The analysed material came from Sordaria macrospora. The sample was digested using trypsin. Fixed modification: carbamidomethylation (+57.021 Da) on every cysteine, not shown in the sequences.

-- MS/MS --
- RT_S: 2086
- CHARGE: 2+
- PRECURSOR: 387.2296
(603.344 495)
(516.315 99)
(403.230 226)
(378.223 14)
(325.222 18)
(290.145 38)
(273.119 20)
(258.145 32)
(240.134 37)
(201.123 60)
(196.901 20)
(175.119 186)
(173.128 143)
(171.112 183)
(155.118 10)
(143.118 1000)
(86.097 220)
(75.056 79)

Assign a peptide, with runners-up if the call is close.
GISILDR (99%)

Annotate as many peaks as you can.
86.097 imm. L/I | 143.118 a2 | 171.112 b2 | 173.128 int. IS-CO | 175.119 y1 | 201.123 int. IS | 240.134 b3-H2O | 258.145 b3 | 273.119 y2-NH3 | 290.145 y2 | 378.223 prec-H2O++ | 403.230 y3 | 516.315 y4 | 603.344 y5

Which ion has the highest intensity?
You are looking at a2 at m/z 143.118, which corresponds to the first 2 residues (GI), charge 1+, minus CO.

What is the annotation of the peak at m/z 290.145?
It is y2 at m/z 290.145: the last 2 residues (DR), charge 1+.

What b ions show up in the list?
b2 and b3.

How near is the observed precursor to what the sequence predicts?
Error +0.4 ppm vs. calculated m/z 387.2294.